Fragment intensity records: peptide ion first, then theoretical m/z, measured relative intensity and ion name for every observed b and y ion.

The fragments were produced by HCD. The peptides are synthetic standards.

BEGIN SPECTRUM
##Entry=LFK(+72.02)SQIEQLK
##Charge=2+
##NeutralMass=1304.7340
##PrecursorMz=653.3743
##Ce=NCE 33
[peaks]
147.113 / 267 y1
260.197 / 92 y2
261.160 / 300 b2
388.255 / 157 y3
461.276 / 225 b3
517.298 / 250 y4
523.298 / 102 y8++
548.308 / 25 b4
596.832 / 45 y9++
630.382 / 179 y5
676.366 / 37 b5
758.441 / 157 y6
789.451 / 28 b6
845.473 / 999 y7
1045.589 / 639 y8
1192.657 / 117 y9
END SPECTRUM

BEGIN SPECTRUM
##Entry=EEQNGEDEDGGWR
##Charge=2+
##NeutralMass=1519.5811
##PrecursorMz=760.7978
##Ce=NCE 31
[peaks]
175.119 / 999 y1
259.092 / 62 b2
387.151 / 86 b3
475.241 / 176 y4
501.194 / 19 b4
590.268 / 96 y5
696.277 / 14 y12++
719.311 / 59 y6
834.338 / 184 y7
963.380 / 72 y8
1020.402 / 146 y9
1134.445 / 152 y10
1262.503 / 46 y11
END SPECTRUM

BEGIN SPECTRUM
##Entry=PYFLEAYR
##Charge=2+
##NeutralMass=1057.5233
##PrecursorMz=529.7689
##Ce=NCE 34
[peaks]
175.119 / 206 y1
261.123 / 347 b2
338.182 / 123 y2
408.192 / 99 b3
409.219 / 171 y3
538.262 / 216 y4
651.346 / 352 y5
798.414 / 999 y6
961.478 / 575 y7
END SPECTRUM

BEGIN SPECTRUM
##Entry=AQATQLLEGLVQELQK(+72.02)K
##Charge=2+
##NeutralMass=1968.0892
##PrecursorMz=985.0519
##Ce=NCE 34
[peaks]
147.113 / 155 y1
200.103 / 999 b2
271.140 / 465 b3
347.229 / 709 y2
372.188 / 179 b4
475.287 / 284 y3
500.246 / 138 b5
588.372 / 450 y4
613.330 / 181 b6
622.348 / 27 y10++
717.414 / 277 y5
726.414 / 60 b7
845.473 / 332 y6
855.457 / 42 b8
912.479 / 39 b9
944.541 / 370 y7
1057.625 / 108 y8
1114.647 / 574 y9
1243.689 / 431 y10
1356.773 / 437 y11
1469.857 / 208 y12
1597.916 / 48 y13
1698.964 / 39 y14
END SPECTRUM

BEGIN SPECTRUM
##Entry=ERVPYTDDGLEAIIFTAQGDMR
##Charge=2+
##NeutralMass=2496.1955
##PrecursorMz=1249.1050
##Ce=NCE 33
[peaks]
175.119 / 314 y1
286.151 / 144 b2
306.159 / 999 y2
385.219 / 86 b3
677.304 / 83 y6
861.410 / 316 b7
925.420 / 117 y8
976.437 / 565 b8
1184.584 / 102 y21++
1222.625 / 124 y11
1521.773 / 322 y14
1636.800 / 250 y15
END SPECTRUM